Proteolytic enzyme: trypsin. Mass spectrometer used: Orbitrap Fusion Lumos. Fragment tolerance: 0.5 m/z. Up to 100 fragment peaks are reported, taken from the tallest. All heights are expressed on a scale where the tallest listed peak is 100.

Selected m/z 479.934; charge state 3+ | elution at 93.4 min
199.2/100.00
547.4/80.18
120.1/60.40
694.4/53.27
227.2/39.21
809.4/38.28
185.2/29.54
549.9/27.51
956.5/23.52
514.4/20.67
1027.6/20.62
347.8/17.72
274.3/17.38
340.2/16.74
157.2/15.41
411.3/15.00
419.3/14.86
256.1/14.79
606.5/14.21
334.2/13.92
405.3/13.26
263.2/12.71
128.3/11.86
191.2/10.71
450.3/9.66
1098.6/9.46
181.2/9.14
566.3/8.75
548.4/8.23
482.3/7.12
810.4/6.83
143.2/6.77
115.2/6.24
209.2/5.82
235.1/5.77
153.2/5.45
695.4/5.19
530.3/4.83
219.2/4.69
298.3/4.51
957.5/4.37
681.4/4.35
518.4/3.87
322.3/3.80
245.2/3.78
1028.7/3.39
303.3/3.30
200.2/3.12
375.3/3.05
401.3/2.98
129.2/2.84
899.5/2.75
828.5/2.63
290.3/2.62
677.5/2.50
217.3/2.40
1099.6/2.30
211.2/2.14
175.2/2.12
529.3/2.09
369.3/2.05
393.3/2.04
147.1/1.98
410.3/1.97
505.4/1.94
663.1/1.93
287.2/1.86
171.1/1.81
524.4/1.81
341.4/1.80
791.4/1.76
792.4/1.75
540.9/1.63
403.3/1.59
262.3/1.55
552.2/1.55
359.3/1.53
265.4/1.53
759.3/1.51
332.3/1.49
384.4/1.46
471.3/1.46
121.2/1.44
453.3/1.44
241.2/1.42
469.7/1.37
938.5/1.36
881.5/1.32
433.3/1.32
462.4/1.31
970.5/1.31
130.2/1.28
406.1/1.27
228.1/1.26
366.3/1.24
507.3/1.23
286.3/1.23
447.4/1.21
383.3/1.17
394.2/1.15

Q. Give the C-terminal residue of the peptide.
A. Lysine, i.e. K.

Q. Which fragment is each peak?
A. 303.3: y2+ +RK | 450.3: y3+ +F | 547.4: y4+ +P | 274.3: y4++ | 694.4: y5+ +F | 347.8: y5++ | 809.4: y6+ +D | 405.3: y6++ | 956.5: y7+ +F | 1027.6: y8+ +A | 514.4: y8++ | 1098.6: y9+ +A | 549.9: y9++ | 606.5: y10++ +L | 227.2: b2+ +[Acetyl]-AL | 340.2: b3+ +L | 411.3: b4+ +A | 482.3: b5+ +A | 529.3: y4-H2O+ | 530.3: y4-NH3+ | 677.5: y5-NH3+ | 209.2: b2-H2O+ | 322.3: b3-H2O+ | 393.3: b4-H2O+ | 199.2: a2+ | 120.1: immonium F | 548.4: y4+ 13C | 695.4: y5+ 13C | 810.4: y6+ 13C | 957.5: y7+ 13C | 1028.7: y8+ 13C | 1099.6: y9+ 13C

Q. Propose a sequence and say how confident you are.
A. [Acetyl]-ALLAAFDFPFRK - 85%

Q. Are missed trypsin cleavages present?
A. Uncut after R11; total 1.

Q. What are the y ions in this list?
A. y2, y3, y4, y5, y6, y7, y8, y9 and y10.

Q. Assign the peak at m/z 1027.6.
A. The ion y8+ accounts for m/z 1027.6: the last 8 residues (AFDFPFRK), charge 1+.

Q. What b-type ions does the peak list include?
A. b2, b3, b4 and b5.